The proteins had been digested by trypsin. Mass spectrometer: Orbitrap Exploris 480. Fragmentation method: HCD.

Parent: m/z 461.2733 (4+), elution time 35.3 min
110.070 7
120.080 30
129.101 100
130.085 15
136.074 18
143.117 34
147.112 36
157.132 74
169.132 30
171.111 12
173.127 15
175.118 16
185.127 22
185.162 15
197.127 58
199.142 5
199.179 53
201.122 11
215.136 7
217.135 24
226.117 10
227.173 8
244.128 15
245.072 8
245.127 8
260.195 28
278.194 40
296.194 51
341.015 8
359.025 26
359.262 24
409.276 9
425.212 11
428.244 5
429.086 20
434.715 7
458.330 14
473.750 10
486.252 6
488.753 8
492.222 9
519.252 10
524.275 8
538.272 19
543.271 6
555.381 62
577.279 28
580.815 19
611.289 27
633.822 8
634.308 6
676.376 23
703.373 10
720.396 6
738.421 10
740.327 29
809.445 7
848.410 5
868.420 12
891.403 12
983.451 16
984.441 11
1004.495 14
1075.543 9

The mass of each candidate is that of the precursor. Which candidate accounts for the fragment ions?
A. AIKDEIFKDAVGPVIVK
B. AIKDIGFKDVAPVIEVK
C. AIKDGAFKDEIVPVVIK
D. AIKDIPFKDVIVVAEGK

C fits best.

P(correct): 99%
Labelled peaks: 120.080 (imm. F) | 129.101 (y1-18) | 130.085 (y1-17) | 147.112 (y1) | 157.132 (a2) | 185.127 (b2) | 260.195 (y2) | 278.194 (y5^2+) | 296.194 (b3-17) | 359.262 (y3) | 409.276 (IVPV internal) | 428.244 (b4) | 458.330 (y4) | 473.750 (b9^2+) | 486.252 (KDEI internal) | 538.272 (b10^2+) | 555.381 (y5) | 703.373 (b7) | 1075.543 (b10)
Another precursor seems to contribute: LIGLDKEWSYR [z=3] - 175.118 (y1) | 227.173 (b2) | 425.212 (y3) | 611.289 (y4) | 740.327 (y5) | 868.420 (y6) | 983.451 (y7)